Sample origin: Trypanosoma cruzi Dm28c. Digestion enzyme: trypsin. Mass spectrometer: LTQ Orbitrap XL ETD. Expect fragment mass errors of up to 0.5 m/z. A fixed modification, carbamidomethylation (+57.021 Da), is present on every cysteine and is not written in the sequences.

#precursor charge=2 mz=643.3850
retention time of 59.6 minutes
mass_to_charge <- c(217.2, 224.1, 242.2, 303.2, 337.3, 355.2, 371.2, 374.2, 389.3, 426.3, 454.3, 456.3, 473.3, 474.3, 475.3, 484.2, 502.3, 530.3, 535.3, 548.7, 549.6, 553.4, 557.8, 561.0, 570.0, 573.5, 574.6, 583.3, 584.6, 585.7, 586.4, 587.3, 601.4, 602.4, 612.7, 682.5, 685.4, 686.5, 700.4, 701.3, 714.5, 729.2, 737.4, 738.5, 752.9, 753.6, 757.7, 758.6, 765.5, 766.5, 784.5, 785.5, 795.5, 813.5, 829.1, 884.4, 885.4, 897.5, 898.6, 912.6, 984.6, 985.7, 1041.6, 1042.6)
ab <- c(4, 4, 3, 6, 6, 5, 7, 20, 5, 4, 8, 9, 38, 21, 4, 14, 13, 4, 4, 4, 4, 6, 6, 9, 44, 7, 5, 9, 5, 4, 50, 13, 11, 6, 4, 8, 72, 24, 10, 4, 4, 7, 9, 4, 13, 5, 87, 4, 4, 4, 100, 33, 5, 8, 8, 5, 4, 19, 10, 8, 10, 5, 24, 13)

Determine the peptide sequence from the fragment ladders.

Precursor m/z = 643.3850, charge = 2+, neutral mass = 1284.755 Da.

y-ion ladder, read starting at the C-terminus, from H2O plus a proton (19.018):
y2 303.2: +284.2 = possibly F + H, or H + M(+15.99), or K/Q + R
y3 374.2: +71.0 = A
y4 473.3: +99.1 = V
y5 586.4: +113.1 = L/I
y6 685.4: +99.0 = V
y7 784.5: +99.1 = V
y8 897.5: +113.0 = L/I
y9 984.6: +87.1 = S
y10 1041.6: +57.0 = G
From the last y ion to the intact peptide (MH+): 244.2 = possibly D + E, or F + P, or L/I + M, or M(+15.99) + P

b ions: N-terminus first, starting mass one proton (1.007):
b 389.3: +388.3 = an unread stretch
b 502.3: +113.0 = L/I
b 601.4: +99.1 = V
b 700.4: +99.0 = V
b 813.5: +113.1 = L/I
b 912.6: +99.1 = V
Delta mass, final b ion to full peptide (MH+ minus water): 355.2 = an unread stretch

Together the steps give [gap 244.2]GSLVVLVA[gap 284.2], with each open stretch written as its mass. Leu and Ile weigh the same, so both are written L.

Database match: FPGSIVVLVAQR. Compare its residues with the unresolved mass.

Gap 244.2 -> FP (244.121)
Gap 284.2 -> QR (284.160)
The whole peptide comes to 1284.755 Da, against 1284.755 measured.

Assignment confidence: 0.99
Peak identities:
303.2: y2
374.2: y3
473.3: y4
586.4: y5
685.4: y6
784.5: y7
897.5: y8
984.6: y9
1041.6: y10
570.0: y11^2
389.3: b4
502.3: b5
601.4: b6
700.4: b7
813.5: b8
912.6: b9
456.3: y4-NH3
766.5: y7-H2O
561.0: y11-H2O^2
371.2: b4-H2O
484.2: b5-H2O
583.3: b6-H2O
795.5: b8-H2O
217.2: a2
587.3: y5 13C
602.4: b6 13C
686.5: y6 13C
701.3: b7 13C
785.5: y7 13C
898.6: y8 13C
985.7: y9 13C
1042.6: y10 13C